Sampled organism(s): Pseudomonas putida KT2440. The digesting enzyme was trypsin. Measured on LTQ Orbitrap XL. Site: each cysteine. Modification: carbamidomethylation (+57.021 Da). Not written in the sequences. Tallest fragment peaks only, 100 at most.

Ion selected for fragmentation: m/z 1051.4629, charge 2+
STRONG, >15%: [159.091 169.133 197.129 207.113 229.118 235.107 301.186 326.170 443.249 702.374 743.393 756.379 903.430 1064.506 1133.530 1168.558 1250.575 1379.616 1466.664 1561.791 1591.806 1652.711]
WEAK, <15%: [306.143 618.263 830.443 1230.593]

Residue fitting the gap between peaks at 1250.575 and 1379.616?
Subtraction gives 129.041, which matches the residue mass of glutamate (E) (129.043).

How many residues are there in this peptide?
Number of residues: 19.

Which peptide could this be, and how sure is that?
- AYAGSWSEWGNHPDTPVEV - 99%

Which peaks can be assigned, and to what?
{"1466.664": "y13", "235.107": "b2", "229.118": "y2-H2O", "207.113": "a2", "1064.506": "y10", "443.249": "y4", "1250.575": "y11", "326.170": "int. PVE", "169.133": "int. PV-CO", "159.091": "Imm-W", "1652.711": "y14", "1379.616": "y12", "756.379": "y7", "197.129": "int. PV", "618.263": "b6-H2O", "306.143": "b3"}

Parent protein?
Sulfurtransferase (rhdA, Q88DC0), residues 251 to 269.

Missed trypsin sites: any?
No missed sites.

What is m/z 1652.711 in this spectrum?
At m/z 1652.711 the ion is y14, which denotes the last 14 residues (WSEWGNHPDTPVEV), charge 1+.